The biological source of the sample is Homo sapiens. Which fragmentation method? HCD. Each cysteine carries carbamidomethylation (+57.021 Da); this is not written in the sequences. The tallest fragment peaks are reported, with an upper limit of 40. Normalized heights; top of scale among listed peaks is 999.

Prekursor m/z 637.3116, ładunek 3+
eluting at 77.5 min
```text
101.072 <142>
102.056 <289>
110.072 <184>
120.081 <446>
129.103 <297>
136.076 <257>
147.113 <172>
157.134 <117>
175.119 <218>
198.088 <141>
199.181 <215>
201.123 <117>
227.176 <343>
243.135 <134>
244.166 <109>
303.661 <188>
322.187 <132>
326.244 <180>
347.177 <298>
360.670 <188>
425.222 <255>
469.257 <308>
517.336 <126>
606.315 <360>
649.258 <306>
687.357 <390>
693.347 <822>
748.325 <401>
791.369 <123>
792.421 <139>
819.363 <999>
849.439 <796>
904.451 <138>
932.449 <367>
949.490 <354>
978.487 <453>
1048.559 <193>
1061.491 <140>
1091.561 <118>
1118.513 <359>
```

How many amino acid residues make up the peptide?
Residues: 16.

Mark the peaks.
175.119 (y1); 322.187 (y2); 469.257 (y3); 606.315 (y4); 303.661 (y4^2+); 693.347 (y5); 347.177 (y5^2+); 792.421 (y6); 849.439 (y7); 425.222 (y7^2+); 978.487 (y8); 1091.561 (y9); 649.258 (b5); 748.325 (b6); 819.363 (b7); 932.449 (b8); 1061.491 (b9); 1118.513 (b10); 791.369 (a7); 904.451 (a8); 243.135 (int LE); 102.056 (imm. E); 110.072 (imm. H); 120.081 (imm. F)

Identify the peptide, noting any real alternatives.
{"FDRDDVALEGVSHFFR": "confident, 99%"}

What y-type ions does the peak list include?
y1, y2, y3, y4, y5, y6, y7, y8 and y9.

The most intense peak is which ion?
m/z 819.363 corresponds to b7, i.e. the first 7 residues (FDRDDVA), charge 1+.